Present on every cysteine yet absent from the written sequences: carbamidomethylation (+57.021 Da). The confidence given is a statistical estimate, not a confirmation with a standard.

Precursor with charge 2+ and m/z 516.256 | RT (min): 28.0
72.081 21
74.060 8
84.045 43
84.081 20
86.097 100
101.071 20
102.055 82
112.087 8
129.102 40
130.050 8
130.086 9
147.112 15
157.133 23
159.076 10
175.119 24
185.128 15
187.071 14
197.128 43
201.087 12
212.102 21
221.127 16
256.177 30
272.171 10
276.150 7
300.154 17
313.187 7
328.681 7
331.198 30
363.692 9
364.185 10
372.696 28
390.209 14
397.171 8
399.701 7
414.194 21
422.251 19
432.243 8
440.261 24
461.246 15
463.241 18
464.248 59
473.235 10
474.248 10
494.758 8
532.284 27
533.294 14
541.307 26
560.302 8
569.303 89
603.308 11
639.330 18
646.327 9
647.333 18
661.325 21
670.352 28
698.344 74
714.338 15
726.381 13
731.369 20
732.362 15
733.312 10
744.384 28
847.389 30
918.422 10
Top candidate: LADAEAAGTGR, probable
Mods: none
Elemental formula: C41H70N14O17
Calculated monoisotopic mass: 1030.5043 Da
Intensity explained: 32%
Bonds covered: 8 of 10
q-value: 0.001
Neutral mass: 1030.497 Da
Assigned peaks: 86.097 [immonium L/I], 102.055 [immonium E], 84.045 [immonium E-H2O], 847.389 [y9], 532.284 [y6], 175.119 [y1], 157.133 [a2], 661.325 [y7], 300.154 [b3], 185.128 [b2], 461.246 [y5], 732.362 [y8], 390.209 [y4], 918.422 [y10], 112.087 [immonium R-NH3], 74.060 [immonium T]

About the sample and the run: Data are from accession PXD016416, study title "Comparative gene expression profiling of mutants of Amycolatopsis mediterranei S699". The sample material stems from Amycolatopsis mediterranei S699. The peptides result from digestion with trypsin. The spectra were recorded on Q Exactive.